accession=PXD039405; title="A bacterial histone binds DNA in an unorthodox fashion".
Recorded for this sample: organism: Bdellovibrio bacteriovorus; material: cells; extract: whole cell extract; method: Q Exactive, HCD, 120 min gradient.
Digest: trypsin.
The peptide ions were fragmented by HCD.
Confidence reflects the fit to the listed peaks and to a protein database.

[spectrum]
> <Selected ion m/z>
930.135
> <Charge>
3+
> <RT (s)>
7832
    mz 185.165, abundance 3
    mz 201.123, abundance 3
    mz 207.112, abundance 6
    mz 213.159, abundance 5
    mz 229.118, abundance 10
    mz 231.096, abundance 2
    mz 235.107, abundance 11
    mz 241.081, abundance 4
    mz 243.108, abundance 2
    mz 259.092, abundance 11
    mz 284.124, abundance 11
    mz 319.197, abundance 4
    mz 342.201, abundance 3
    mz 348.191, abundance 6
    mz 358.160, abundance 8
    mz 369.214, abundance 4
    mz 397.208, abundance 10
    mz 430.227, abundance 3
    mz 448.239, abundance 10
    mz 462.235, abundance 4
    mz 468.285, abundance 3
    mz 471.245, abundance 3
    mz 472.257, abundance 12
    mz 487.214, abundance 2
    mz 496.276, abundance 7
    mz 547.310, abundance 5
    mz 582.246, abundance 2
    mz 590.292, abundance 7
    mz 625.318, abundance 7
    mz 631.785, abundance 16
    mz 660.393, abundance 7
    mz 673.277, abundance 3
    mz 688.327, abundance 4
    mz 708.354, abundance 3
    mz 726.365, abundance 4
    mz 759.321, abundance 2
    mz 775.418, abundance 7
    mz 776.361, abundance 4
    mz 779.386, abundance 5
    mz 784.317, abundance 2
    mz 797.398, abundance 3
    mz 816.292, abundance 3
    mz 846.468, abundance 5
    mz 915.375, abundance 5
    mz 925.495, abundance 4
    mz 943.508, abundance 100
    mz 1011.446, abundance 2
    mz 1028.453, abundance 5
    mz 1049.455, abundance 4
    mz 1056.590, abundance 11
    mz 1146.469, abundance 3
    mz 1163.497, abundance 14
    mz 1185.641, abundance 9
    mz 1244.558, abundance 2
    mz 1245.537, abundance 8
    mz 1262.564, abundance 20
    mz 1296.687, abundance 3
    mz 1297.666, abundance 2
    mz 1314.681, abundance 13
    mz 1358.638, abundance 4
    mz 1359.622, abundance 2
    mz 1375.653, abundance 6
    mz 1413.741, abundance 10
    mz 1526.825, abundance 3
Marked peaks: [(319.197, "y3 +TAK"), (448.239, "y4 +E"), (547.310, "y5 +V"), (660.393, "y6 +L"), (775.418, "y7 +D"), (943.508, "y9 +PA"), (472.257, "y9++"), (1056.590, "y10 +I"), (1185.641, "y11 +E"), (1314.681, "y12 +E"), (1413.741, "y13 +V"), (1526.825, "y14 +L"), (235.107, "b2 +AY"), (348.191, "b3 +I"), (462.235, "b4 +N"), (590.292, "b5 +Q"), (776.361, "b7 +GE"), (1049.455, "b10 +SGE"), (1163.497, "b11 +N"), (1262.564, "b12 +V"), (1375.653, "b13 +L"), (201.123, "y2-NH3"), (430.227, "y4-H2O"), (925.495, "y9-H2O"), (1146.469, "b11-NH3"), (1244.558, "b12-H2O"), (1245.537, "b12-NH3"), (207.112, "a2"), (185.165, "internal VL-CO"), (213.159, "internal VL"), (229.118, "internal VE"), (231.096, "internal ET"), (241.081, "internal EE-H2O"), (243.108, "internal NQ"), (259.092, "internal EE"), (284.124, "internal PAD"), (342.201, "internal LVE"), (358.160, "internal VEE"), (397.208, "internal IPAD"), (471.245, "internal LVEE"), (496.276, "internal PADLV"), (625.318, "internal PADLVE")]
Plausible peptides: {"AYINQGESGENVLVEEIPADLVETAK": "confident"}
Chemical formula: C121H194N30O45 | Bonds covered: 18 of 25 | Neutral mass: 2787.383 Da | Residues the ladder does not order: A1-Y2, G6-E7, S8-E10, P18-A19, T24-K26